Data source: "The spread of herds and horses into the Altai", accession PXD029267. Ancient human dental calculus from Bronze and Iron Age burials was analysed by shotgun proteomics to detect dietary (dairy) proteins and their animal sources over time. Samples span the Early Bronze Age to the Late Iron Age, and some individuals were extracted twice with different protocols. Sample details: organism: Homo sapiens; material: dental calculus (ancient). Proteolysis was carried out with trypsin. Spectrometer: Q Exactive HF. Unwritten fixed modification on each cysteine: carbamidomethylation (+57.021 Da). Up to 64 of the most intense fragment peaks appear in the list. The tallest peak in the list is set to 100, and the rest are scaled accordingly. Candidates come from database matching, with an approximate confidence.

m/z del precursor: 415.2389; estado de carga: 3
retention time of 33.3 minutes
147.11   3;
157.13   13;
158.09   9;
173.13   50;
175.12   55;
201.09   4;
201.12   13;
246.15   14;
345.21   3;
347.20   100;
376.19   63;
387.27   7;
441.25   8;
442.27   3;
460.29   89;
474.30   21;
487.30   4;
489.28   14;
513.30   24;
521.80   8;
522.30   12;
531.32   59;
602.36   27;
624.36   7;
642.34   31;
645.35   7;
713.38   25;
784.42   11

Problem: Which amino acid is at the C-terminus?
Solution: That is arginine (R).

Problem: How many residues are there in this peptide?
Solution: Residues: 12.

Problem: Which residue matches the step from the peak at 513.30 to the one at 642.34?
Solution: Gap of 129.04 observed, consistent with residue mass 129.04 for glutamate (E).

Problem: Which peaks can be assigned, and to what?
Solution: y1-NH3 = 158.09; y1 = 175.12; int(AE) = 201.09; y2 = 246.15; y3 = 347.20; y4-H2O = 442.27; y4 = 460.29; b5 = 513.30; y5 = 531.32; y6 = 602.36; b6 = 642.34; b7 = 713.38; b8 = 784.42

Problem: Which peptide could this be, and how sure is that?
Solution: KIAEAEAALTAR
Match confidence: 99%

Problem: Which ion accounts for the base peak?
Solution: At m/z 347.20: y3, corresponding to the last 3 residues (TAR), charge 1+.

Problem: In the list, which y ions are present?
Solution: y1, y2, y3, y4, y5 and y6.

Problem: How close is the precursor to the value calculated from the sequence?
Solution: With a calculated m/z of 415.2383, the error comes to +1.3 ppm.

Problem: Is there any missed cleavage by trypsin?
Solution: 1: after K1.